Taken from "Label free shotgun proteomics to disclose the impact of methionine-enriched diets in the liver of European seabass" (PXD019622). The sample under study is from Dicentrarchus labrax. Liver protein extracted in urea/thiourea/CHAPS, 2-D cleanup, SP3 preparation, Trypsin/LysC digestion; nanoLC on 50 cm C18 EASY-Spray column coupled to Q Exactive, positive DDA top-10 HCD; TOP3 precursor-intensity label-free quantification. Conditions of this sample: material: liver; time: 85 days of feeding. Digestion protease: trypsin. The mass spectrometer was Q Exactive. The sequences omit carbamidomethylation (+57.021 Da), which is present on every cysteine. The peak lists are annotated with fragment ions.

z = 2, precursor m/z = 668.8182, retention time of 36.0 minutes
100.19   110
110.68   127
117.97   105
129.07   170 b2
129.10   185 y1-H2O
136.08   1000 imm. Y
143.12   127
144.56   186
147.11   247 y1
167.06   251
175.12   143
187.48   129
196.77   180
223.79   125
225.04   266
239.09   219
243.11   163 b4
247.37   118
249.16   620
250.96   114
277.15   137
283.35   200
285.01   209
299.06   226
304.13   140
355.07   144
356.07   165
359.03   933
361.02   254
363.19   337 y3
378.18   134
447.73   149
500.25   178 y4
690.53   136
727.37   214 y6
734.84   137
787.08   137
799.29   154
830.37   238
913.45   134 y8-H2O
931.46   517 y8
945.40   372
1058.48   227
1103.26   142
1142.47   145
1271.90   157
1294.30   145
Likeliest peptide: GAGGYGFNLHSEK
Assignment confidence: almost certain, 99%
Modified residues: none
Backbone bonds with an ion: 7 of 12
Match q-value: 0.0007
Source protein: Na(+)/H(+) exchange regulatory cofactor NHE-RF (nherf1a, A0A8P4JZQ7)
Neutral mass: 1335.622 Da
Residues whose order the peaks leave open: G1-A2, G6-F7, N8-L9, S11-E12